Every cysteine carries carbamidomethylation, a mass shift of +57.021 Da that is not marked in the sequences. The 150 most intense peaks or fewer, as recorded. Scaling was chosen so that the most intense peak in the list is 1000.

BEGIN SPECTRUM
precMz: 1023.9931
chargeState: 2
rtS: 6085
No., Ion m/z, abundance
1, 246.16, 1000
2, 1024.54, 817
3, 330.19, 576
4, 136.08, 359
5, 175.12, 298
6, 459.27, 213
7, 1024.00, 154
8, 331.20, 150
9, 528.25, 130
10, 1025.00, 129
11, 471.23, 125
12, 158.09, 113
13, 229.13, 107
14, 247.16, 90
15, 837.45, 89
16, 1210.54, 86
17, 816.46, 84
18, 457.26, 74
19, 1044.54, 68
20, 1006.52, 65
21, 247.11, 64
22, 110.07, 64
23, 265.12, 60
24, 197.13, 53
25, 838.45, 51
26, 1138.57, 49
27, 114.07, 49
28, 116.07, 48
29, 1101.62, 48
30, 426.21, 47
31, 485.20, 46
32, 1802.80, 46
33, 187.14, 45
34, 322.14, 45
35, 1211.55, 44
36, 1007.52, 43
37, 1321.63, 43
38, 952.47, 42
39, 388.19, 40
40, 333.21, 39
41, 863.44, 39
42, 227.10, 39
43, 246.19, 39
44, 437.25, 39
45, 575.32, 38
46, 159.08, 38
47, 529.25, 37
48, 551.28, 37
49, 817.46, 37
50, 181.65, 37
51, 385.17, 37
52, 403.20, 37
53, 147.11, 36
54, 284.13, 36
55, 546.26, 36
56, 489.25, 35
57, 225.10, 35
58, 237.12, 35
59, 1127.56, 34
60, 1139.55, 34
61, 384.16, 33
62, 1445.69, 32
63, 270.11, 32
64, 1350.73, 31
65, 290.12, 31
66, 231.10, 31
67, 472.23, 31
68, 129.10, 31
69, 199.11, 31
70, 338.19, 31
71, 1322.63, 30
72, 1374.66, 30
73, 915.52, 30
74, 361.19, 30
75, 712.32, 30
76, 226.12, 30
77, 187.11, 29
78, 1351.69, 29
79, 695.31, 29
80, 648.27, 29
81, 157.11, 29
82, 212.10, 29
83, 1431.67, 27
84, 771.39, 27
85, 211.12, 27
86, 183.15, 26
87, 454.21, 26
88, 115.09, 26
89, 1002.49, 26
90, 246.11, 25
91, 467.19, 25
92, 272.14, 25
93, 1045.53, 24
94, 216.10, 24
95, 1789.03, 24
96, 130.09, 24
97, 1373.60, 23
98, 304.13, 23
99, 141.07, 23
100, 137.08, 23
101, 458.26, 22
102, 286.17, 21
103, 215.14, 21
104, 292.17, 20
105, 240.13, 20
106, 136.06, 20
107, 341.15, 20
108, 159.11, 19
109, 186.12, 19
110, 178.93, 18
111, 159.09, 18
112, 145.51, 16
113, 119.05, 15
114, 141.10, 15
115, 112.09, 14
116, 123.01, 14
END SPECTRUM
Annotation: 175.12 (y(1) +R), 246.16 (y(2) +A), 361.19 (y(3) +D), 575.32 (y(5) +TI), 837.45 (y(7) +YV), 952.47 (y(8) +D), 388.19 (b(3) +(-17.03)-QIY), 546.26 (b(5) +TG), 1210.54 (b(10)), 1373.60 (b(11) +Y), 157.11 (y(1)-H2O), 158.09 (y(1)-NH3), 229.13 (y(2)-NH3), 1321.63 (y(11)-NH3), 471.23 (b(4)-H2O), 528.25 (b(5)-H2O), 197.13 (a(2)), 1024.00 (precursor++), 141.07 (int(TG-H2O)), 159.08 (int(TG)), 187.14 (int(TI-CO)), 215.14 (int(TI)), 231.10 (int(TE)), 237.12 (int(YT-CO)), 247.11 (int(YT-H2O)), 265.12 (int(YT)), 272.14 (int(RD)), 304.13 (int(YTG-H2O)), 322.14 (int(YTG)), 112.09 (immonium R-NH3), 136.08 (immonium Y), 137.08 (immonium Y isotope), 247.16 (y(2) isotope), 472.23 (b(4)-H2O isotope), 529.25 (b(5)-H2O isotope), 838.45 (y(7) isotope), 1211.55 (b(10) isotope), 1322.63 (y(11)-NH3 isotope)
ID: (-17.03)-QIYTGYTERDYVTIDAR - very high, 99%
Modified residues: cyclisation to pyroglutamate on the N-terminus
Formula: C91H135N23O31
Calculated mass: 2045.9694 Da
Mass error: +1.1 ppm
Backbone bonds with an ion: 9 of 16
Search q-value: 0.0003
From protein: Citrate synthase 1 (gltA2, P9WPD5)
Taxon: Mycobacterium tuberculosis
Stretches of unproven order: Q1-Y3, T4-G5, Y6-R9, T13-I14

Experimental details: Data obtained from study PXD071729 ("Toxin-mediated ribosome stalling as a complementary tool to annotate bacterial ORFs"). The biological material was derived from Mycobacterium tuberculosis H37Rv. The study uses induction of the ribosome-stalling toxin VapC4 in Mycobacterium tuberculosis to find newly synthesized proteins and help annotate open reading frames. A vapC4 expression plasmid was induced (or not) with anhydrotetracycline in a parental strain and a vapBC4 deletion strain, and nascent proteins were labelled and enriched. Protease: trypsin. Spectrometer: Orbitrap Eclipse.